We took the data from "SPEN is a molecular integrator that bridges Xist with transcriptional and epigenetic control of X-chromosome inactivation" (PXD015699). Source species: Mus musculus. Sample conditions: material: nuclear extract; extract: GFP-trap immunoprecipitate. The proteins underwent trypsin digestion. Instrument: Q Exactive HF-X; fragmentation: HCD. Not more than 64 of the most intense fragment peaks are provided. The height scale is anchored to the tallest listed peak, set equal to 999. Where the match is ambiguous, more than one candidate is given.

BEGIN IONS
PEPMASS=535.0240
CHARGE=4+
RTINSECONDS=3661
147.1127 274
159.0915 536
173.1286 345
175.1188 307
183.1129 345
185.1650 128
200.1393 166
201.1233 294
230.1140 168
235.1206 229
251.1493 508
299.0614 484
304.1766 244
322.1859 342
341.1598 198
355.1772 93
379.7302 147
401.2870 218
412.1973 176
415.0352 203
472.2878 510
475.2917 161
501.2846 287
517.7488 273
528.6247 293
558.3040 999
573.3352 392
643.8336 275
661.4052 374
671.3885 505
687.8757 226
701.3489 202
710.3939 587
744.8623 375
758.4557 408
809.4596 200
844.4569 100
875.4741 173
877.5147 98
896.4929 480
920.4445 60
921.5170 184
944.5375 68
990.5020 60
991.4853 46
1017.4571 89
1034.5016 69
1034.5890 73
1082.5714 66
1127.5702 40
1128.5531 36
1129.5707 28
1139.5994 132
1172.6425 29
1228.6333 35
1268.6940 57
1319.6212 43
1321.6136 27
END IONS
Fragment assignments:
147.1127	y1
501.2846	y4
251.1493	y4++
558.3040	y5
671.3885	y6
875.4741	y8
990.5020	y9
920.4445	b8
1034.5016	b9
517.7488	b9++
1319.6212	b12
200.1393	y2-H2O
201.1233	y2-NH3
643.8336	y12-H2O++
1017.4571	b9-NH3
1129.5707	b10-H2O
341.1598	internal GPW
355.1772	internal PWA
412.1973	internal GPWA
159.0915	imm W
Assignment: KFKENDASNIDGFLGPWAK
Chance of being right: 99%
Modified residues: none
Formula: C98H145N25O29
Calculated monoisotopic mass: 2136.0640 Da
Mass error: +1.4 ppm
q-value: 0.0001
Source protein: Pre-mRNA-processing factor 17 (Cdc40, Q9DC48)
Location: 180-198
Protein's organism: Mus musculus
Order not shown by the fragments: K1-S8, P16-A18